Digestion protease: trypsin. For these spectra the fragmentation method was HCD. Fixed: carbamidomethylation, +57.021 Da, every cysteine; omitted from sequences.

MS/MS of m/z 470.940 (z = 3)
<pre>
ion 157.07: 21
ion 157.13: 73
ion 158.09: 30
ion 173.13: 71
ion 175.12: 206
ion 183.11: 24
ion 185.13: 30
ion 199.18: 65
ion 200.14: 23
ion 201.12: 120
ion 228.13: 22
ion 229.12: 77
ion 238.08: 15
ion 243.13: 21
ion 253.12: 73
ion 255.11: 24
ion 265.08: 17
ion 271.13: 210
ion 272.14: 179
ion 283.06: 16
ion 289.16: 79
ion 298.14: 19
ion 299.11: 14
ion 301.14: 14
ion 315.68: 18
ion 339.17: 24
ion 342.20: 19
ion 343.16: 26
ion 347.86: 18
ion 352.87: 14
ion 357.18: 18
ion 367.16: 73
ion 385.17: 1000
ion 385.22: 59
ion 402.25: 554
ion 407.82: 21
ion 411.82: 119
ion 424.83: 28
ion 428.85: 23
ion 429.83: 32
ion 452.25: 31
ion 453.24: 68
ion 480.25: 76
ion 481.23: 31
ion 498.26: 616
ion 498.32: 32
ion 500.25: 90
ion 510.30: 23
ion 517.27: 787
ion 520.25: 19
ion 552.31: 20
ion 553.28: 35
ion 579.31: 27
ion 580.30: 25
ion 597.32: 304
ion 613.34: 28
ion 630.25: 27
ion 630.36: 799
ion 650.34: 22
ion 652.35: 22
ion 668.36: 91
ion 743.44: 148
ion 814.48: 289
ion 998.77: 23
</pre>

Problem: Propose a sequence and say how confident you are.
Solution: (ac)-LDNLVAILDINR, probability 90%

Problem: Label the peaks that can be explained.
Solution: y1 at 175.12, y2 at 289.16, y3 at 402.25, y4 at 517.27, y5 at 630.36, y5++ at 315.68, y6 at 743.44, y7 at 814.48, b2 at 271.13, b3 at 385.17, b4 at 498.26, b5 at 597.32, b6 at 668.36, y1-NH3 at 158.09, y2-NH3 at 272.14, y3-NH3 at 385.22, y4-NH3 at 500.25, y5-NH3 at 613.34, b2-H2O at 253.12, b3-H2O at 367.16, b4-H2O at 480.25, b4-NH3 at 481.23, b5-H2O at 579.31, b5-NH3 at 580.30, a2 at 243.13, a3 at 357.18, internal-AI-CO at 157.13, internal-AI at 185.13, internal-NL-CO at 200.14, internal-LD-CO at 201.12, internal-NL at 228.13, internal-LD at 229.12, internal-ILD at 342.20, internal-DNL at 343.16

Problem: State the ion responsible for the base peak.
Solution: The ion b3 accounts for m/z 385.17: the first 3 residues (LDN), charge 1+.